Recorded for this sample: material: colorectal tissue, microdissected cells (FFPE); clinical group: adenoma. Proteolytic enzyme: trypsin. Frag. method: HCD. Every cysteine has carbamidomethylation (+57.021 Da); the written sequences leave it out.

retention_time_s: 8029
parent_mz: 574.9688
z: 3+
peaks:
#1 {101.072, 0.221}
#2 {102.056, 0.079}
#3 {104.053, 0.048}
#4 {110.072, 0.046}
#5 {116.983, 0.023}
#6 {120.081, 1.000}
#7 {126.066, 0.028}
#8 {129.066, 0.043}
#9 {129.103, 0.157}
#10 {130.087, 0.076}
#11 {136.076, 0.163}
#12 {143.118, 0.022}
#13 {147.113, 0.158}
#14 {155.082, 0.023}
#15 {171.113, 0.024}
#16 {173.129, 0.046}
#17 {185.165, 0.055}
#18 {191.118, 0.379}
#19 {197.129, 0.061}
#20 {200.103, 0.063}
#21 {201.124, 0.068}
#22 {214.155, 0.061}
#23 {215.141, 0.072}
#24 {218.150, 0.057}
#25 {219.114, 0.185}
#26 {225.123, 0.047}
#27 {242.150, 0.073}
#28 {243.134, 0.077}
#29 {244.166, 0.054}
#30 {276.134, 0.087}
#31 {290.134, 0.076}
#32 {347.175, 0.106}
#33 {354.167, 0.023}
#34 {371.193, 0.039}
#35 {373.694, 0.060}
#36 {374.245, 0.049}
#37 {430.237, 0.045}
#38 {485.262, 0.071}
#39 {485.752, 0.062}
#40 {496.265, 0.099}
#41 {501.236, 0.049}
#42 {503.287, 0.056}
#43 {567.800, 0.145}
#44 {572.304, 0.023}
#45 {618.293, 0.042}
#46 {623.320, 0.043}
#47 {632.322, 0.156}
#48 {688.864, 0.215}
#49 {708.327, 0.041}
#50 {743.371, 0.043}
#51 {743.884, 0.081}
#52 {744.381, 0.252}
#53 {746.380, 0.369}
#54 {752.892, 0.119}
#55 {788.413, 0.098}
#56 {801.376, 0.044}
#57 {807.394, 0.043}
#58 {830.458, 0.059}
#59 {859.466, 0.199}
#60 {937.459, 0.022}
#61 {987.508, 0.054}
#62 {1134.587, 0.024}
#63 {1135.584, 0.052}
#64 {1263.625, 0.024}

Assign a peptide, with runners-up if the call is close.
FAQLEFQLGDAERAK
Chance of being right: 0.99

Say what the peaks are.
{"147.113": "y1+", "218.150": "y2+", "746.380": "y7+", "373.694": "y7++", "859.466": "y8+", "430.237": "y8++", "1134.587": "y10+", "567.800": "y10++", "1263.625": "y11+", "632.322": "y11++", "688.864": "y12++", "752.892": "y13++", "788.413": "y14++", "219.114": "b2+", "347.175": "b3+", "129.103": "y1-H2O+", "130.087": "y1-NH3+", "201.124": "y2-NH3+", "485.262": "y9-H2O++", "485.752": "y9-NH3++", "623.320": "y11-H2O++", "743.884": "y13-H2O++", "191.118": "a2+", "143.118": "LG-CO internal", "171.113": "LG internal", "200.103": "AQ internal", "214.155": "QL-CO internal", "215.141": "LE-CO internal", "225.123": "LE-H2O internal", "242.150": "QL internal", "243.134": "LE internal", "276.134": "FQ internal", "371.193": "QLE internal", "101.072": "Imm-Q", "102.056": "Imm-E", "120.081": "Imm-F"}

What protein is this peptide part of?
Protein RRP5 homolog (PDCD11, Q14690), residues 1767 to 1781.

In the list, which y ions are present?
y1, y2, y7, y8, y10, y11, y12, y13 and y14.

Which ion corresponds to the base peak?
m/z 120.081 represents Imm-F, namely the immonium ion of phenylalanine.

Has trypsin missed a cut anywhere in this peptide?
1: after R13.